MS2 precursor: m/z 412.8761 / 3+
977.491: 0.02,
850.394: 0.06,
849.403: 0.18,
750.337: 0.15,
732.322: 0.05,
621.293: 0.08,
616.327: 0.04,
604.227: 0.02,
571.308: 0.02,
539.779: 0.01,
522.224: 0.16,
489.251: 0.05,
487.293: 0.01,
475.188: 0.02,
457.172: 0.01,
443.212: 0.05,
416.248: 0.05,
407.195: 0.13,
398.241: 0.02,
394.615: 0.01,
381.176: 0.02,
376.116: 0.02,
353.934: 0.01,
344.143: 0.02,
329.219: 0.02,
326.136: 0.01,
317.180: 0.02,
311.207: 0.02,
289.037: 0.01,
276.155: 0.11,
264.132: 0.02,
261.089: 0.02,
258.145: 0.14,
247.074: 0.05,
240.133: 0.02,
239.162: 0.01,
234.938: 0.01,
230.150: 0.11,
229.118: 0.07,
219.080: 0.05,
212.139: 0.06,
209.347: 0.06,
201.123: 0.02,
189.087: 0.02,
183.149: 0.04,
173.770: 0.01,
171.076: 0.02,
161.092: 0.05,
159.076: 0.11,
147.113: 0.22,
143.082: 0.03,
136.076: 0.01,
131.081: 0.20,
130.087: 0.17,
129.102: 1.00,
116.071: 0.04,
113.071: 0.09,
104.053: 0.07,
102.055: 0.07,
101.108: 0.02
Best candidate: ASTKVEVDMEK
Assignment confidence: 99%
PTMs: none
Calculated mass: 1235.6068 Da
Precursor error: -0.2 ppm
Bonds covered: 9 of 10
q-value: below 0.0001
What each peak is:
101.108 immonium K
102.055 immonium E
104.053 immonium M
129.102 y1-18
130.087 y1-17
131.081 a2
147.113 y1
159.076 b2
161.092 ST-28 internal
171.076 ST-18 internal
189.087 ST internal
201.123 VE-28 internal
212.139 TK-18 internal
219.080 DM-28 internal
229.118 VE internal
230.150 TK internal
247.074 DM internal
258.145 y2-18
261.089 ME internal
276.155 y2
311.207 TKV-18 internal
317.180 STK internal
326.136 EVD-18 internal
329.219 TKV internal
344.143 EVD internal
376.116 DME internal
407.195 y3
416.248 STKV internal
443.212 VEVD internal
475.188 EVDM internal
487.293 b5
489.251 y8^2+
522.224 y4
539.779 y9^2+
616.327 b6
621.293 y5
732.322 y6-18
750.337 y6
849.403 y7
977.491 y8

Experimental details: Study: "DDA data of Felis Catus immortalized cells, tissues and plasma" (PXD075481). Sample species: Felis catus. Resource study building a PeptideAtlas of the domestic cat proteome from immortalized feline cell lines, several tissues and serum using DDA proteomics. Tissues come from a single healthy cat, acquired as technical replicate runs; the aim is identification coverage, not comparison between groups. enzyme=trypsin. Fragment spectra were generated by HCD and measured on Q Exactive HF.